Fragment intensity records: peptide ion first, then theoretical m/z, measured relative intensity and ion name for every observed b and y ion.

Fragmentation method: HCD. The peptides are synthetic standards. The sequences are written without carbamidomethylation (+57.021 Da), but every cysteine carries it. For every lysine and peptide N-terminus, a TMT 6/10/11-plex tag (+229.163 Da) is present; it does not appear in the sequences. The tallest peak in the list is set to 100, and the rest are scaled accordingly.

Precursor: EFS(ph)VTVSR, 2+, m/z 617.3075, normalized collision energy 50
```
175.119; 100 y1,
262.151; 21 y2,
359.213; 62 b1,
361.219; 17 y3,
462.267; 9 y4,
506.281; 29 b2,
561.336; 6 y5
```

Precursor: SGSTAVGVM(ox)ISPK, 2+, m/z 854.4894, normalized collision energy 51
```
317.202; 45 b1,
374.224; 29 b2,
376.276; 43 y1,
461.256; 64 b3,
473.328; 97 y2,
560.361; 15 y3,
562.303; 100 b4,
633.341; 98 b5,
673.445; 2 y4,
732.409; 32 b6,
789.430; 59 b7,
888.499; 10 b8
```

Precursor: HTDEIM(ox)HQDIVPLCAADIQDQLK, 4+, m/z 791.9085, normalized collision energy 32
```
376.276; 39 y1,
430.756; 2 y5^2,
489.236; 2 b10^3,
489.360; 24 y2,
522.259; 2 b11^3,
554.610; 3 b12^3,
555.266; 1 b7^2,
583.304; 2 b3,
617.418; 17 y3,
619.295; 4 b8^2,
676.809; 25 b9^2,
712.346; 1 b4,
732.445; 33 y4,
733.351; 37 b10^2,
782.885; 100 b11^2,
825.430; 2 b5,
831.411; 3 b12^2,
860.504; 26 y5,
887.953; 15 b13^2,
967.969; 4 b14^2,
972.466; 2 b6,
1039.006; 3 b16^2,
1088.615; 6 y7,
1096.519; 19 b17^2,
1153.061; 2 b18^2,
1159.652; 1 y8,
1465.694; 2 b10,
1564.763; 8 b11
```